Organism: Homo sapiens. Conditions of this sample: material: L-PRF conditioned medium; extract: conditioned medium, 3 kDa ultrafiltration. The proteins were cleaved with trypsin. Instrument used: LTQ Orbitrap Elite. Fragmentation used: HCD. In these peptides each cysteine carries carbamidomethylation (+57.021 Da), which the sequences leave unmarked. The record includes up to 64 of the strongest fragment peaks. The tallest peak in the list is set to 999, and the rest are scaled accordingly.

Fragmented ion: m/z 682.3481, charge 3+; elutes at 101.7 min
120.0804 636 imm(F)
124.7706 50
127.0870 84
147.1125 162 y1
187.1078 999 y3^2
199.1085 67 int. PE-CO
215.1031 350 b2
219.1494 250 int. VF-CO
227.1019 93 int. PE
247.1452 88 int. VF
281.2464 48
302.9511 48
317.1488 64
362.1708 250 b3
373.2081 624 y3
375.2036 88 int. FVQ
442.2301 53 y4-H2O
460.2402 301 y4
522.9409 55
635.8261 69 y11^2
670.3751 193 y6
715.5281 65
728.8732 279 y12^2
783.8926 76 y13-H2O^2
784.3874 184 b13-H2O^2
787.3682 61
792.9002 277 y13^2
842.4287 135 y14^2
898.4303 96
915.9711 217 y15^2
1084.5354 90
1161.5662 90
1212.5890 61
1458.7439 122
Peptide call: DVFVQWMQRGQPLSPEK
Estimated confidence: confident
Modified residues: none
Theoretical neutral mass: 2044.0200 Da
Matched intensity: 85%
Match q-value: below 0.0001
Protein's organism: Homo sapiens
Cleavage: one end was not made by the enzyme
Order taken from the database: D1-V2, M7-Q11, P12-L13, P15-E16